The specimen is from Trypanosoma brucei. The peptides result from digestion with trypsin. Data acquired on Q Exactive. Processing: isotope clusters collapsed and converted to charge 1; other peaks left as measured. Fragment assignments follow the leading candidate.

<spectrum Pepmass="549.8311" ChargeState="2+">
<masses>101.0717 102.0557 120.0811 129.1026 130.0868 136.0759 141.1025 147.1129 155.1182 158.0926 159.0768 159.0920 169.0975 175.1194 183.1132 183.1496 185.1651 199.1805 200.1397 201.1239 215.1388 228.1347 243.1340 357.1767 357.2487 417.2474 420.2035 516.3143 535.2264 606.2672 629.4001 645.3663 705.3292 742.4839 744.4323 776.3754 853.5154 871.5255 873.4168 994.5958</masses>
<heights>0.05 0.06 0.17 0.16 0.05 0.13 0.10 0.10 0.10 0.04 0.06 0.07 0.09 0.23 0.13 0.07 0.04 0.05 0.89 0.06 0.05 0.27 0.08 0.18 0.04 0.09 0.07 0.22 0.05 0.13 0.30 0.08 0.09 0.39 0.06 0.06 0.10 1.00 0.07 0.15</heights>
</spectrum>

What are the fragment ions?
ion	m/z
Imm-E	102.0557
y1-NH3	158.0926
y1	175.1194
a2	200.1397
IE-CO internal	215.1388
b2	228.1347
IE internal	243.1340
b3	357.1767
y3	417.2474
y4	516.3143
y5	629.4001
y6	742.4839
y7-H2O	853.5154
y7	871.5255

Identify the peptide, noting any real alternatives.
NIELLVLER
How sure: almost certain, 99%

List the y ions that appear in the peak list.
y1, y3, y4, y5, y6 and y7.

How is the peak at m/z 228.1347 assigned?
m/z 228.1347 corresponds to b2, i.e. the first 2 residues (NI), charge 1+.

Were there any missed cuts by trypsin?
There are none.